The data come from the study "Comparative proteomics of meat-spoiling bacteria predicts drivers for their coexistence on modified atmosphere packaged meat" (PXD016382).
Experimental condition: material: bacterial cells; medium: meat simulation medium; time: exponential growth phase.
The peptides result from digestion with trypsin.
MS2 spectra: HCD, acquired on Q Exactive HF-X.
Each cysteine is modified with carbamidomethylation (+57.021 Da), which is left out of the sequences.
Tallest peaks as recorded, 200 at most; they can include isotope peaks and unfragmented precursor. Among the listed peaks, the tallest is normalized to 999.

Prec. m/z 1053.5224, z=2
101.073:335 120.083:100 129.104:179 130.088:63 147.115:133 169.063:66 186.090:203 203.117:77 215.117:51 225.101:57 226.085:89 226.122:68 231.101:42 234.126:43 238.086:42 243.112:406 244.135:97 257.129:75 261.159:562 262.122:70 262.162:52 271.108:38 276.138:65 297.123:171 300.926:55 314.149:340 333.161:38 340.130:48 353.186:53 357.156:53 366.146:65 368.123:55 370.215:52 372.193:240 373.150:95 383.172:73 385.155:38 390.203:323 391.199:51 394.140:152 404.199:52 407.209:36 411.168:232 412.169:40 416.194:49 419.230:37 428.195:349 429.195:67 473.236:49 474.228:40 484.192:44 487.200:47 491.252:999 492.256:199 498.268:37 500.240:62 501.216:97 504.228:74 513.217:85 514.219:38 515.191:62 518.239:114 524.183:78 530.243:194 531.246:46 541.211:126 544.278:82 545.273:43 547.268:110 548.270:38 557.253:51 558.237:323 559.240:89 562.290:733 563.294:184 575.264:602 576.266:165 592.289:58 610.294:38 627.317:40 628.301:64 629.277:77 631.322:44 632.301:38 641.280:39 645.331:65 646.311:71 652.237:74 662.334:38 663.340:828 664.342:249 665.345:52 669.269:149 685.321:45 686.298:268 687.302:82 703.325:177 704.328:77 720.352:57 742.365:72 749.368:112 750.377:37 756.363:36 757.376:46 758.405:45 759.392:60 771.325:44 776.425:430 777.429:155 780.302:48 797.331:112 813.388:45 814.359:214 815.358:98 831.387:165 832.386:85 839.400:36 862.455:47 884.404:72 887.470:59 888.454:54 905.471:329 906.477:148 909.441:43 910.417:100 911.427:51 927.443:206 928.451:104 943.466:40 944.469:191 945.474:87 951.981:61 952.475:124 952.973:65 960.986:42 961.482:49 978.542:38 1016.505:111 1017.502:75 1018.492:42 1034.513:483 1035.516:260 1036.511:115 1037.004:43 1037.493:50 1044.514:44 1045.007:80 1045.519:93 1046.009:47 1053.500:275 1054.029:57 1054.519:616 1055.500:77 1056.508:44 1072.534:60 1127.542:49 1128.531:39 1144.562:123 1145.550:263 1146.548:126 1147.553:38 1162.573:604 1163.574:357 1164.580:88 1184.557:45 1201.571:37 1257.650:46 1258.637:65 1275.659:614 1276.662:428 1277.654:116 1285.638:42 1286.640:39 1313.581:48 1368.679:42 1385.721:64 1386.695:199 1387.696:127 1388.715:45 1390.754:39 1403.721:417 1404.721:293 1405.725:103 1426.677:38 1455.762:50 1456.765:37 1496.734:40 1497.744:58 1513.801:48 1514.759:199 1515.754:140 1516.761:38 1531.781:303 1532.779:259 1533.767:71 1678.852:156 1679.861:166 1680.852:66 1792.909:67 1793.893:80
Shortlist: {"ANQNFQQLQEELTATENK": "99%"}
Modifications: none | Chemical formula: C88H140N26O34 | Monoisotopic mass: 2105.0025 Da | Explained intensity: 77% | Backbone bonds with an ion: 16 of 17 | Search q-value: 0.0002 | Species: Carnobacterium maltaromaticum | Neutral mass: 2105.030 Da
Fragment annotation: 101.073: imm(Q) | 120.083: imm(F) | 129.104: y1-H2O | 130.088: y1-NH3 | 147.115: y1 | 169.063: b2-NH3 | 186.090: b2 | 215.117: int NQ-CO | 231.101: int TE | 234.126: int NF-CO | 243.112: int NQ | 244.135: y2-NH3 | 257.129: int QQ | 261.159: y2 | 262.122: int NF | 262.162: y2 M+1 | 276.138: int FQ | 297.123: b3-NH3 | 314.149: b3 | 357.156: int NQN | 370.215: int QQL | 372.193: y3-H2O | 390.203: y3 | 404.199: int FQQ | 411.168: b4-NH3 | 412.169: b4-NH3 M+1 | 428.195: b4 | 429.195: b4 M+1 | 473.236: y4-H2O | 474.228: y4-NH3 | 491.252: y4 | 492.256: y4 M+1 | 500.240: int LQEE | 504.228: int NQNF | 518.239: int QNFQ | 544.278: y5-H2O | 547.268: a5 | 548.270: a5 M+1 | 557.253: b5-H2O | 558.237: b5-NH3 | 559.240: b5-NH3 M+1 | 562.290: y5 | 563.294: y5 M+1 | 575.264: b5 | 576.266: b5 M+1 | 645.331: y6-H2O | 646.311: y6-NH3 | 663.340: y6 | 664.342: y6 M+1 | 665.345: y6 M+2 | 685.321: b6-H2O | 686.298: b6-NH3 | 687.302: b6-NH3 M+1 | 703.325: b6 | 704.328: b6 M+1 | 759.392: y7-NH3 | 776.425: y7 | 777.429: y7 M+1 | 814.359: b7-NH3 | 815.358: b7-NH3 M+1 | 831.387: b7 | 832.386: b7 M+1 | 905.471: y8 | 906.477: y8 M+1 | 927.443: b8-NH3 | 928.451: b8-NH3 M+1 | 944.469: b8 | 945.474: b8 M+1 | 951.981: y16-H2O++ | 952.475: y16-NH3++ | 952.973: y16-NH3++ M+1 | 960.986: y16++ | 961.482: y16++ M+1 | 1016.505: y9-H2O | 1017.502: y9-H2O M+1 | 1034.513: y9 | 1035.516: y9 M+1 | 1036.511: y9 M+2 | 1044.514: prec-H2O++ | 1045.007: prec-NH3++ | 1055.500: b9-NH3 | 1056.508: b9-NH3 M+1 | 1072.534: b9 | 1144.562: y10-H2O | 1145.550: y10-NH3 | 1146.548: y10-NH3 M+1 | 1147.553: y10-NH3 M+2 | 1162.573: y10 | 1163.574: y10 M+1 | 1164.580: y10 M+2 | 1184.557: b10-NH3 | 1201.571: b10 | 1257.650: y11-H2O | 1258.637: y11-NH3 | 1275.659: y11 | 1276.662: y11 M+1 | 1313.581: b11-NH3 | 1385.721: y12-H2O | 1386.695: y12-NH3 | 1387.696: y12-NH3 M+1 | 1403.721: y12 | 1404.721: y12 M+1 | 1405.725: y12 M+2 | 1426.677: b12-NH3 | 1514.759: y13-NH3 | 1515.754: y13-NH3 M+1 | 1516.761: y13-NH3 M+2 | 1531.781: y13 | 1532.779: y13 M+1 | 1678.852: y14 | 1679.861: y14 M+1 | 1680.852: y14 M+2 | 1792.909: y15